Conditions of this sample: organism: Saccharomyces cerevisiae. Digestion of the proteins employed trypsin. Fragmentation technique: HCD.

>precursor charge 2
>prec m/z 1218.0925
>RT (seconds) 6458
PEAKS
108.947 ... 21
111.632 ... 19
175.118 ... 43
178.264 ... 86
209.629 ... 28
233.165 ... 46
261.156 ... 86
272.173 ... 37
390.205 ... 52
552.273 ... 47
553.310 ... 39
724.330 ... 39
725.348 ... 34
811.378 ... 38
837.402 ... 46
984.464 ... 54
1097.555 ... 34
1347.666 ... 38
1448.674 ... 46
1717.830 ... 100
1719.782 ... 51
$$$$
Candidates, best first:
1. LFEVGGDPATTSYLFLGDYVDR, good
Mods: none; Calculated mass: 2434.1693 Da; Error: +0.5 ppm; Bond coverage: 11 of 21; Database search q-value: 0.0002; Order not shown by the fragments: L1-F2, V4-D7, P8-T10, S12-Y13, G17-D18, Y19-D21
Peaks accounted for: 175.118 [y1 +R]; 552.273 [y4 +YVD]; 724.330 [y6 +GD]; 837.402 [y7 +L]; 984.464 [y8 +F]; 1097.555 [y9 +L]; 1347.666 [y11 +SY]; 1448.674 [y12 +T]; 1717.830 [y15 +PAT]; 261.156 [b2 +LF]; 390.205 [b3 +E]; 233.165 [a2]